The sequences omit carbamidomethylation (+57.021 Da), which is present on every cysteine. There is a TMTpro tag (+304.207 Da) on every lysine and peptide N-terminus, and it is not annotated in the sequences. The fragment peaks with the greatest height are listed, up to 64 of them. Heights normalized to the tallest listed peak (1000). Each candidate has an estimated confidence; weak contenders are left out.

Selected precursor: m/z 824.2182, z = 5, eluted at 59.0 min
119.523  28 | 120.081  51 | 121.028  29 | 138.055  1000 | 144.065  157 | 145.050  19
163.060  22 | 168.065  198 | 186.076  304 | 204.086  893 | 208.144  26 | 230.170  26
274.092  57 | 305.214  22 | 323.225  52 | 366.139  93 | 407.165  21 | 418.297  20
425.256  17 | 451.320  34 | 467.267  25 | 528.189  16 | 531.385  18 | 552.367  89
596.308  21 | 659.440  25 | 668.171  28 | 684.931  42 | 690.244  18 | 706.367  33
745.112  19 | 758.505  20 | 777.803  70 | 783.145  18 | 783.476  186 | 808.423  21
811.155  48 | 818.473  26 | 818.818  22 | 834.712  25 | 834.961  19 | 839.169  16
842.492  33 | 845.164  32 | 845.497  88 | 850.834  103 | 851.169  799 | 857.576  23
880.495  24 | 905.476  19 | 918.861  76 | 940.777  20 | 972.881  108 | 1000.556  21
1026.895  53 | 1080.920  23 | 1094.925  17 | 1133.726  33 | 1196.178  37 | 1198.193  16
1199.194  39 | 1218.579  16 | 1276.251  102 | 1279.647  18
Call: not identified

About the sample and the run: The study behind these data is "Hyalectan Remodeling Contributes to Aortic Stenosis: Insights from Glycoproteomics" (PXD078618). The sample was prepared from Homo sapiens. Sample conditions: material: aortic valve leaflet; extract: guanidine HCl extract, glycopeptide enriched (HILIC-Z); multiplexed groups: control valve, noncalcified and calcified regions of diseased valve, pooled reference. Digestion: trypsin. Which instrument and fragmentation? Orbitrap Ascend and HCD.